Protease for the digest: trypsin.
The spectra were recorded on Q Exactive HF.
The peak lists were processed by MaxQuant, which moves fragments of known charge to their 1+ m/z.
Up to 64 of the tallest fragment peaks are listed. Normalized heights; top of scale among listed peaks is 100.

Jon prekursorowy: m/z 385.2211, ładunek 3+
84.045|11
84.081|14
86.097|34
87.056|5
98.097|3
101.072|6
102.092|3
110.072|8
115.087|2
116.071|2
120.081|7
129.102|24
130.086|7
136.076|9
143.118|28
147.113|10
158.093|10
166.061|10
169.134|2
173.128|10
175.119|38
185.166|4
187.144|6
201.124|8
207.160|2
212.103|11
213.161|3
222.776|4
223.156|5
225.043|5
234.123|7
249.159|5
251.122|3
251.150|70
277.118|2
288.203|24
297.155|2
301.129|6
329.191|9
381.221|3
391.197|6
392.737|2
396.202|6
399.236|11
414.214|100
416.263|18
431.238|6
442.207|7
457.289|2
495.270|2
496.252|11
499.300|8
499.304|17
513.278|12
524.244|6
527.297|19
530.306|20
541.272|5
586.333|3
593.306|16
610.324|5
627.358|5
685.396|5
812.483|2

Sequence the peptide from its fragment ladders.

The precursor, m/z 385.2211 with charge state 3+, has neutral mass 1152.641 Da.

y series, read from the C-terminus, starting from water plus a proton (19.018):
y1 175.119: +156.101 = R
y2 288.203: +113.084 = L/I
y3 416.263: +128.060 = Q
y4 530.306: +114.043 = N
y5 627.358: +97.052 = P
Subtract the last y ion from the whole peptide (MH+): 526.29 = an unread stretch

b ladder from the N-terminus, baseline proton = 1.007:
b2 251.150: +250.143 = a gap (could be H + L/I, in either order)
b3 414.214: +163.064 = Y
b4 527.297: +113.083 = L/I

The steps fix (250.143 Da)YLPNQLR, where a mass stands for residues that they leave open. Leu and Ile weigh the same, so both are written L.

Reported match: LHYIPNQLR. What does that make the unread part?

Gap 250.143 -> LH (250.143)
The whole peptide comes to 1152.640 Da, against 1152.641 measured.

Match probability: 99%
Annotated peaks:
  84.045 immonium Q-NH3
  86.097 immonium L/I
  87.056 immonium N
  101.072 immonium Q
  110.072 immonium H
  136.076 immonium Y
  158.093 y(1)-NH3
  175.119 y(1)
  212.103 internal PN
  223.156 a(2)
  251.150 b(2)
  288.203 y(2)
  301.129 internal HY
  396.202 b(3)-H2O
  399.236 y(3)-NH3
  414.214 b(3)
  416.263 y(3)
  499.304 a(4)
  513.278 y(4)-NH3
  527.297 b(4)
  530.306 y(4)
  627.358 y(5)